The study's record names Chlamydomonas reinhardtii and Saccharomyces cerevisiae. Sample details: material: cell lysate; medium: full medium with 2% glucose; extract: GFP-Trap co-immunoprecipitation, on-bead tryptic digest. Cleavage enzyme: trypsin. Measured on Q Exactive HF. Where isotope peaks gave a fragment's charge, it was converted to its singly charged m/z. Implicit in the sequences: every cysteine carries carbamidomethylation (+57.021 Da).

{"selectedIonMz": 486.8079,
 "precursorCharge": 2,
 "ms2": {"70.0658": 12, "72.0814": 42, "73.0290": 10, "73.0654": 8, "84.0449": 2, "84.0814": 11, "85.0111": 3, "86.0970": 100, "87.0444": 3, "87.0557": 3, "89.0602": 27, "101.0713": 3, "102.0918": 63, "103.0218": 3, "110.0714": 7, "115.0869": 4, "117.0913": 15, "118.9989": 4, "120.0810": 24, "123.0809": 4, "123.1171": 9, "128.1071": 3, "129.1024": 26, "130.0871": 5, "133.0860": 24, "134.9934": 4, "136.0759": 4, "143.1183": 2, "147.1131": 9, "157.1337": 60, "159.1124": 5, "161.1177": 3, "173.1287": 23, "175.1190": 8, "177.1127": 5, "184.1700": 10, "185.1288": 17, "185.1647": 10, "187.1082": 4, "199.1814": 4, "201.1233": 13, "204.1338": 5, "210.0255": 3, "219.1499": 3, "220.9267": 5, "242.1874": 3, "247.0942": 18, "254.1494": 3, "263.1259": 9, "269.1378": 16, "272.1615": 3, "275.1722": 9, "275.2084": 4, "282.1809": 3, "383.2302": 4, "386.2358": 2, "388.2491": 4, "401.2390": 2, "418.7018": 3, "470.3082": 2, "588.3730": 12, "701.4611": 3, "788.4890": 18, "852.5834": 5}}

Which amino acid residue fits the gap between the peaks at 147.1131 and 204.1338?
Spacing 57.0207 -> glycine (G), residue mass 57.0215.

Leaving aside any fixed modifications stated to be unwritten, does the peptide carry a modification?
None.

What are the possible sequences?
AISLSLLAGK, near certain

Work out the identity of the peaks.
147.1131: y1 +K, 204.1338: y2 +G, 275.1722: y3 +A, 588.3730: y6 +SLL, 701.4611: y7 +L, 788.4890: y8 +S, 185.1288: b2 +AI, 272.1615: b3 +S, 129.1024: y1-H2O, 130.0871: y1-NH3, 187.1082: y2-NH3, 386.2358: y8-NH3++, 254.1494: b3-H2O, 157.1337: a2, 401.2390: int. ISLS, 84.0814: immonium K-NH3, 86.0970: immonium L/I

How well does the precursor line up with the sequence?
-0.3 ppm, based on a calculated m/z of 486.8080.

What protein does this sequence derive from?
Rho-GTPase-activating protein LRG1 (LRG1, P35688, Saccharomyces cerevisiae), residues 670 to 679.

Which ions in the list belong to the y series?
y1, y2, y3, y6, y7 and y8.

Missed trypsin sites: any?
Missed sites: 0.